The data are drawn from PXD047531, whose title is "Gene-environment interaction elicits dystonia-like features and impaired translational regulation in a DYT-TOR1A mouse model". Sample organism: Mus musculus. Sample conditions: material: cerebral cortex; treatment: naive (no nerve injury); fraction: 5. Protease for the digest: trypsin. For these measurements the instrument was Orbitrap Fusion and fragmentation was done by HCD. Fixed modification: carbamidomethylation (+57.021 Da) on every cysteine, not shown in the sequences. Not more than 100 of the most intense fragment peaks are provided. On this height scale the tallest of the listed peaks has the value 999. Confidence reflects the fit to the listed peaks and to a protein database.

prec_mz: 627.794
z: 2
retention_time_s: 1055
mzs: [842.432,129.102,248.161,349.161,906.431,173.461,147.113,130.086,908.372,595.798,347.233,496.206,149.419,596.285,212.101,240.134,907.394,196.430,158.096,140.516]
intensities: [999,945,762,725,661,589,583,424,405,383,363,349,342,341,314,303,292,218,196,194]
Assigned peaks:
- y8-64, 842.43
- y1-18, 129.10
- y2, 248.16
- b3, 349.16
- y8, 906.43
- y1, 147.11
- y1-17, 130.09
- b8, 908.37
- precursor-64(2+), 595.80
- y3, 347.23
- b2, 212.10
Candidate peptides:
* (+26)-ANHPM(ox)DAEVTK, probable
Modifications: an acetaldehyde adduct on the N-terminus and oxidation on M5 | Share of listed intensity explained: 70% | Backbone bonds with an ion: 5 of 10 | Protein match: AP-2 complex subunit alpha-1 (Ap2a1, P17426) | Neutral mass: 1253.573 Da | Order not shown by the fragments: A1-N2, P4-E8